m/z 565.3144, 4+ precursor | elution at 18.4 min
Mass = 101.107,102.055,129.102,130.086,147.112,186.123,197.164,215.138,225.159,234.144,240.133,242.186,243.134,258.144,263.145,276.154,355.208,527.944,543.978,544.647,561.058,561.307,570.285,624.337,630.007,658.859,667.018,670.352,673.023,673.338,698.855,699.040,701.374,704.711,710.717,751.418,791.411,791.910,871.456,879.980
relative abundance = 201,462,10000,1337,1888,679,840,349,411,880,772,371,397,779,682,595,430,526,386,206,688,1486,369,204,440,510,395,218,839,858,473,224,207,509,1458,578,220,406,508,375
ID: KLEEEKGKKEKERQEIEK [confident]
Formula: C96H168N28O34 | Monoisotopic mass: 2257.2278 Da | Error: +0.3 ppm | Intensity explained: 70% | Bonds covered: 9 of 17 | Precursor neutral mass: 2257.228 Da
Fragment annotation: 129.10 (y(1)-18) | 147.11 (y(1)) | 561.31 (precursor-17^4+i) | 710.72 (y(17)^3) | 130.09 (y(1)-17) | 673.02 (y(16)^3) | 258.14 (y(2)-18) | 561.06 (precursor-17^4) | 276.15 (y(2)) | 751.42 (y(12)^2) | 658.86 (y(10)^2) | 704.71 (b(17)^3) | 102.06 (imm(E)) | 630.01 (y(15)^3) | 225.16 (b(2)-17) | 543.98 (y(13)^3) | 879.98 (y(14)^2) | 242.19 (b(2)) | 101.11 (a(1))

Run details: This sample is of Homo sapiens origin. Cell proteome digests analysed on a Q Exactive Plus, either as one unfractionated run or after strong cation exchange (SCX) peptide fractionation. Protein cleavage by trypsin. Fragmentation was done with HCD.